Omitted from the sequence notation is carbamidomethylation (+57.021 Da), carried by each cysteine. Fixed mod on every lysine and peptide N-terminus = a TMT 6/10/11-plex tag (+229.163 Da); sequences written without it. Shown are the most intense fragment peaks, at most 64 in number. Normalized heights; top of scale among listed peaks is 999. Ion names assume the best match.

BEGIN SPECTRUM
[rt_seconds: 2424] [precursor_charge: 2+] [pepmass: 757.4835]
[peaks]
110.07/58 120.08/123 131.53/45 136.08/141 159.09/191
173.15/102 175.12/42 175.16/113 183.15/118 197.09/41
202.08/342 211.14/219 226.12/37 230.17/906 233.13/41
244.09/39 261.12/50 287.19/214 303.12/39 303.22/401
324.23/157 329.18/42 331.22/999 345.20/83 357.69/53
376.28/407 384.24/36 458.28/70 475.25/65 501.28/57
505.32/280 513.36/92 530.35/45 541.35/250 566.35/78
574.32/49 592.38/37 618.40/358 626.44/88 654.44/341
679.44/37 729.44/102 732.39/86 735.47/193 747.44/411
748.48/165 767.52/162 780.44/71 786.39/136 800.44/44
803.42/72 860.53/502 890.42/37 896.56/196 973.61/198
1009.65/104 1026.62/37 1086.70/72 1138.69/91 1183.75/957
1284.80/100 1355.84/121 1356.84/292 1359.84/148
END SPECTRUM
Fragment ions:
ion	m/z
internal PL-CO	183.15
internal PL	211.14
whole tag	230.17
a1	303.22
internal PLI	324.23
b1	331.22
y1	376.28
y2	505.32
a3	513.36
b3	541.35
internal PLIIE	566.35
y8²⁺	592.38
y3	618.40
a4	626.44
b4	654.44
internal PLIIEL	679.44
y4-H2O	729.44
y4	747.44
parent-H2O²⁺	748.48
b5	767.52
y5	860.53
b6	896.56
y6	973.61
b7	1009.65
y7	1086.70
b8	1138.69
y8	1183.75
Top candidate: TPLIIELEK - 0.99
PTMs: only the fixed ones | Monoisotopic mass: 1512.9533 Da | Intensity explained: 69% | Cleavages seen: 8 of 8 | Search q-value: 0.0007 | Precursor neutral mass: 1512.952 Da | Order not shown by the fragments: none
Likely interfering peptide: NMVTGAAQM[Oxidation]DGAILVCAATDGPMPQTR (4+), giving y1 175.12, b2 475.25, y4 501.28, b3 574.32, b5 732.39, y7 786.39, b6 803.42

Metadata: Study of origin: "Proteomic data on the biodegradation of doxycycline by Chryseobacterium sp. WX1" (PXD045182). Origin (species): Chryseobacterium sp. P567. Conditions of this sample: strain: WX1; material: cells; time: 24 h; medium: doxycycline degradation medium. Digestion enzyme: trypsin. Spectra were acquired by HCD fragmentation; the instrument was Orbitrap Exploris 480.